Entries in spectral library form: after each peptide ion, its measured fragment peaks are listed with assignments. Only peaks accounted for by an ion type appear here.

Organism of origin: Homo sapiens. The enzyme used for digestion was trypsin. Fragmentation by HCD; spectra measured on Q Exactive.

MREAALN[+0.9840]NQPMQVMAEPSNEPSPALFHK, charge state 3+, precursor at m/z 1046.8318
* {120.081, 16} Imm-F
* {129.102, 10} y1-H2O
* {228.134, 7} int QV
* {284.171, 7} y2
* {357.159, 26} int QPM
* {428.177, 17} int EPSN
* {431.240, 9} y3
* {456.228, 9} int PMQV
* {515.244, 9} b9^2
* {559.265, 8} b5
* {563.767, 7} b10^2
* {662.337, 33} y12^2
* {672.347, 13} b6
* {693.318, 20} b12^2
* {712.412, 15} y6
* {742.851, 26} b13^2
* {787.375, 18} b7
* {896.496, 54} y8
* {901.418, 9} b8
* {1001.479, 14} a9
* {1029.475, 76} b9
* {1226.614, 10} y11
* {1257.566, 15} b11
* {1305.647, 10} y12-H2O
* {1323.667, 100} y12
* {1385.629, 12} b12
* {1417.655, 15} y26-NH3^2
* {1434.698, 8} y13-H2O
* {1452.709, 14} y13
* {1484.692, 15} b13
* {1523.746, 20} y14
* {1615.734, 7} b14
* {1654.785, 16} y15
* {1686.775, 8} b15
* {1815.822, 20} b16
Reliability: fairly confident

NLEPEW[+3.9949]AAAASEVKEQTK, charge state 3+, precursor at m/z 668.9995
* {101.071, 6} Imm-Q
* {102.055, 19} Imm-E
* {129.102, 15} y1-H2O
* {147.112, 8} y1
* {199.107, 14} int EP-CO
* {200.139, 100} a2
* {209.092, 6} int EP-H2O
* {211.107, 25} b2-NH3
* {227.102, 19} int EP
* {228.134, 63} b2
* {244.129, 14} y4-H2O^2
* {248.160, 7} y2
* {340.149, 10} b3-NH3
* {357.176, 38} b3
* {417.176, 23} int PEW[+3.9949]
* {488.212, 11} int PEW[+3.9949]A
* {505.261, 12} y4
* {550.275, 10} y15^3
* {559.250, 7} int PEW[+3.9949]AA
* {581.307, 9} y11^2
* {616.825, 9} y12^2
* {630.286, 8} int PEW[+3.9949]AAA
* {633.355, 16} y5
* {711.862, 11} y13^2
* {732.423, 11} y6
* {776.384, 6} y14^2
* {815.906, 7} y15-H2O^2
* {824.909, 45} y15^2
* {861.466, 9} y7
* {880.426, 12} y16-H2O^2
* {889.424, 51} y16^2
* {948.496, 30} y8
* {1019.534, 34} y9
* {1090.571, 36} y10
* {1161.608, 35} y11
* {1232.644, 22} y12
* {1422.720, 8} y13
Reliability: fairly confident

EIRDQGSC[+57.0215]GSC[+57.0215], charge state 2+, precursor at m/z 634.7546
* {133.043, 24} Imm-C(cam)
* {179.048, 100} y1
* {215.139, 15} a2
* {248.069, 12} y2-H2O
* {266.080, 31} y2
* {305.090, 24} y3-H2O
* {323.102, 9} y3
* {514.262, 11} b4
* {642.319, 9} b5
* {699.343, 10} b6
* {758.380, 10} a7
* {768.359, 13} b7-H2O
* {786.371, 20} b7
* {918.403, 15} a8
* {928.387, 5} b8-H2O
* {946.404, 21} b8
* {975.426, 14} a9
* {1003.423, 26} b9
* {1062.456, 21} a10
* {1072.445, 13} b10-H2O
* {1090.454, 26} b10
Reliability: confident

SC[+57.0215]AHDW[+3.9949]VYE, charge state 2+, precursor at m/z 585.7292
* {102.055, 8} Imm-E
* {110.071, 13} Imm-H
* {130.050, 10} y1-H2O
* {136.075, 100} Imm-Y
* {148.060, 31} y1
* {248.069, 4} b2
* {253.093, 3} int HD
* {311.123, 33} y2
* {372.131, 4} b6-H2O^2
* {381.136, 13} b6^2
* {428.170, 6} a4
* {443.167, 5} int HDW[+3.9949]
* {456.165, 10} b4
* {514.204, 4} int AHDW[+3.9949]
* {571.191, 14} b5
* {761.264, 37} b6
* {832.338, 13} a7
* {842.322, 6} b7-H2O
* {860.332, 34} b7
Reliability: fairly confident